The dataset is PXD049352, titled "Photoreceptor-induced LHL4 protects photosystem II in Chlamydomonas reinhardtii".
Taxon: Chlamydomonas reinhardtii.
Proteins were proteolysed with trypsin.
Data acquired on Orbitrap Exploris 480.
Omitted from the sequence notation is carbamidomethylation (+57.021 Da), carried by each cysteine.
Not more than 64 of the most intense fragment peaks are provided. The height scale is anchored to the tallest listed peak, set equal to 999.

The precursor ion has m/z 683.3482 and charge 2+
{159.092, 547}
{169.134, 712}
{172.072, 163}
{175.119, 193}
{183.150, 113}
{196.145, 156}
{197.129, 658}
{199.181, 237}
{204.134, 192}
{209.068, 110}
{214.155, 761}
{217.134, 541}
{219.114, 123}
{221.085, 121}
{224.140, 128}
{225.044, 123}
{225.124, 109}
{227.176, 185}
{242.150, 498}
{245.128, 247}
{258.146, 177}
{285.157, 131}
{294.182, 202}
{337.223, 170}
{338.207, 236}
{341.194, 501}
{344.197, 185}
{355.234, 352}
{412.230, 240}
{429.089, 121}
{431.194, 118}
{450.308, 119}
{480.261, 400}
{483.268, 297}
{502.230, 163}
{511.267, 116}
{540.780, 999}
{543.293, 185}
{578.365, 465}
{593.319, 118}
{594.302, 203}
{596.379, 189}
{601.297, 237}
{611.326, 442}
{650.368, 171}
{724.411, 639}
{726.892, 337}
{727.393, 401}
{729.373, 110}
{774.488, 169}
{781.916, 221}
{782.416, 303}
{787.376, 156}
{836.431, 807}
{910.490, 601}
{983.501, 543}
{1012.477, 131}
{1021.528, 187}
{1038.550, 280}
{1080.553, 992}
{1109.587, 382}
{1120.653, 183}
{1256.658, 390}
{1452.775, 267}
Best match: NGIPFGEAVWFK as its M+1 isotope (confidence 75%); else N(+0.98)GIPFGEAVWFK (confidence 10%); else anything else (confidence 15%)
The 1 Da shift has two readings: isotope or deamidation.
What each peak is (first sequence): 540.780 is y9++, 1080.553 is y9, 836.431 is y7, 159.092 is imm W, 983.501 is y8, 480.261 is y3, 601.297 is internal PFGEAV, 294.182 is y2, 650.368 is y5, 502.230 is internal PFGEA, 172.072 is b2, 285.157 is b3, 431.194 is internal PFGE, 511.267 is b5-H2O